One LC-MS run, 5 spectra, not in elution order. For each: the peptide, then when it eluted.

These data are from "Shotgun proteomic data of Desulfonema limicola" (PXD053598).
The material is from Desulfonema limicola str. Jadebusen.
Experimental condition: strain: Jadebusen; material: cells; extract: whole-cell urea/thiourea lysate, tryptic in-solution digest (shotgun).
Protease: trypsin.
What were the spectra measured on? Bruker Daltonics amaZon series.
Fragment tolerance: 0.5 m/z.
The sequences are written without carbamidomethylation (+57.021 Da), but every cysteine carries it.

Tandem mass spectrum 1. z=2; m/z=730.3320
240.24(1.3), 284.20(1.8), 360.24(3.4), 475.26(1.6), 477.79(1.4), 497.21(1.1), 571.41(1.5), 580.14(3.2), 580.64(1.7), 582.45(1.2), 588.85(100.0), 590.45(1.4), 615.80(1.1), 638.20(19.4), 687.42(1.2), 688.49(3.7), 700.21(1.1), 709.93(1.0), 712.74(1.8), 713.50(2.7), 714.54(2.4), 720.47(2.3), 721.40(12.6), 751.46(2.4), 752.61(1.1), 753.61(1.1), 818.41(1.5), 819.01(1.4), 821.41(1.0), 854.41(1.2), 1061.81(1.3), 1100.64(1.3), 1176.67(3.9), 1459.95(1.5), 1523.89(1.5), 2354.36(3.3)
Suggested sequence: IAVPSNGTGGMDGQR 0.99
Matched peaks: 360.24 = y3 | 475.26 = y4 | 582.45 = b6 | 588.85 = y12²⁺ | 638.20 = y13²⁺ | 720.47 = y7 | 721.40 = precursor-H2O²⁺ | 1100.64 = b12 | 1176.67 = y12
Eluted at 58.2 min

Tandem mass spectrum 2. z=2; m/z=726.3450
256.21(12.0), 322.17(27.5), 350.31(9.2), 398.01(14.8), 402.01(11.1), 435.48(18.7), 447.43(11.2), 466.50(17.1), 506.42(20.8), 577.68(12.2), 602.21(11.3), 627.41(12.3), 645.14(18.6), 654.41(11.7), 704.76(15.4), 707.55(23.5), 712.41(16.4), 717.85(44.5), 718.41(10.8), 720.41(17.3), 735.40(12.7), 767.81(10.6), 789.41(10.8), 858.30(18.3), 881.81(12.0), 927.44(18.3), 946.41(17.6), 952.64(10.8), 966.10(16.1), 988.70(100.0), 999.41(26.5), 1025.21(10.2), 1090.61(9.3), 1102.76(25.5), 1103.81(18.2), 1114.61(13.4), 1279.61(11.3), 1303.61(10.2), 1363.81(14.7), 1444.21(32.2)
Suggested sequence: YGENPGQEAALFR 0.99
Matched peaks: 322.17 = a3 or y2 | 350.31 = b3 | 435.48 = y3 | 447.43 = b4-NH3 | 506.42 = y4 | 577.68 = y5 | 645.14 = y12²⁺ | 946.41 = b9 | 988.70 = y9 | 1102.76 = y10 | 1103.81 = y10 M+1
Eluted at 89.1 min

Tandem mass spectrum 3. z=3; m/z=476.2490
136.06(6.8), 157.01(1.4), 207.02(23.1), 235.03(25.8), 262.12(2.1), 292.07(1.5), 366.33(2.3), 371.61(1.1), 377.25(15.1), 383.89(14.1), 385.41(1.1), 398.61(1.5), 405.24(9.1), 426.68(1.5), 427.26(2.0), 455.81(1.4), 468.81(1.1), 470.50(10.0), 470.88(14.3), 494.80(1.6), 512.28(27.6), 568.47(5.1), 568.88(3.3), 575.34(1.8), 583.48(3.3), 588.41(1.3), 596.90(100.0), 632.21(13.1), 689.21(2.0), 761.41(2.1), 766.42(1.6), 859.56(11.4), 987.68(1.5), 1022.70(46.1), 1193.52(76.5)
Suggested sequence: YAGIYQRPSESR 0.99
Matched peaks: 207.02 = a2 | 235.03 = b2 | 262.12 = y2 | 366.33 = y6²⁺ | 377.25 = a4 | 405.24 = b4 | 470.50 = precursor-H2O³⁺ | 575.34 = y5 | 583.48 = b10²⁺ | 596.90 = y10²⁺ | 632.21 = y11²⁺ | 859.56 = y7 | 1022.70 = y8
Eluted at 44.8 min

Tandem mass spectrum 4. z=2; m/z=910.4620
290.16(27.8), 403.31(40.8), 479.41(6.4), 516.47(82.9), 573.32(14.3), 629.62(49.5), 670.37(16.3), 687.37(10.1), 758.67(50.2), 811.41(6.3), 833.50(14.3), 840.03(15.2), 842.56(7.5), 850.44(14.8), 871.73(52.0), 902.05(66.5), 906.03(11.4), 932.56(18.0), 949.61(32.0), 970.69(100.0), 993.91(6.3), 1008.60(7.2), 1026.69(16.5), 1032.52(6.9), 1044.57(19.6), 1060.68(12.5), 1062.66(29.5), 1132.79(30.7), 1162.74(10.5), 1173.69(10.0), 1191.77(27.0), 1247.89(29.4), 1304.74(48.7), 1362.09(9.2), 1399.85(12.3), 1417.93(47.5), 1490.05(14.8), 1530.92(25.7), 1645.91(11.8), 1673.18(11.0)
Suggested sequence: AAGMELNYVLEILLDR 0.99
Matched peaks: 290.16 = y2 | 403.31 = y3 | 516.47 = y4 | 573.32 = b6 | 629.62 = y5 | 670.37 = b7-NH3 | 687.37 = b7 | 758.67 = y6 | 811.41 = y13²⁺ | 833.50 = b8-NH3 | 850.44 = b8 | 871.73 = y7 | 932.56 = b9-NH3 | 949.61 = b9 | 970.69 = y8 | 1044.57 = b10-H2O | 1062.66 = b10 | 1173.69 = b11-H2O | 1191.77 = b11 | 1247.89 = y10 | 1304.74 = b12 | 1399.85 = b13-H2O | 1417.93 = b13 | 1490.05 = y12 | 1530.92 = b14 | 1645.91 = b15
Eluted at 219.8 min

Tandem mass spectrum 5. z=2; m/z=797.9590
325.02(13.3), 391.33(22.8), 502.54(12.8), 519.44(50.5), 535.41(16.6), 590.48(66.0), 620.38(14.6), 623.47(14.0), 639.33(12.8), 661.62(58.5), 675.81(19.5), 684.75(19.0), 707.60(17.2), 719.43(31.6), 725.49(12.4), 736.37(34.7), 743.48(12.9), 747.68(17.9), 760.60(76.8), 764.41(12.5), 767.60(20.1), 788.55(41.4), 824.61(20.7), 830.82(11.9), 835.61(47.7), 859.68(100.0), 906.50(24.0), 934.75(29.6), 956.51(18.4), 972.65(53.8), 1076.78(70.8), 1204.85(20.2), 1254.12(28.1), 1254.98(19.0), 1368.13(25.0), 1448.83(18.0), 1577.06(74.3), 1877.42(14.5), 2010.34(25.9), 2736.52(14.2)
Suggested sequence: VQNPLALVVAAQIMK 0.99
Matched peaks: 391.33 = y3 | 502.54 = y4-NH3 | 519.44 = y4 | 535.41 = b5-NH3 | 590.48 = y5 | 623.47 = b6 | 661.62 = y6 | 684.75 = y13²⁺ | 743.48 = y7-NH3 | 760.60 = y7 | 788.55 = precursor-H2O²⁺ | 835.61 = b8 | 859.68 = y8 | 934.75 = b9 | 972.65 = y9 | 1076.78 = b11 | 1204.85 = b12 | 1368.13 = y13 | 1448.83 = b14
Eluted at 173.0 min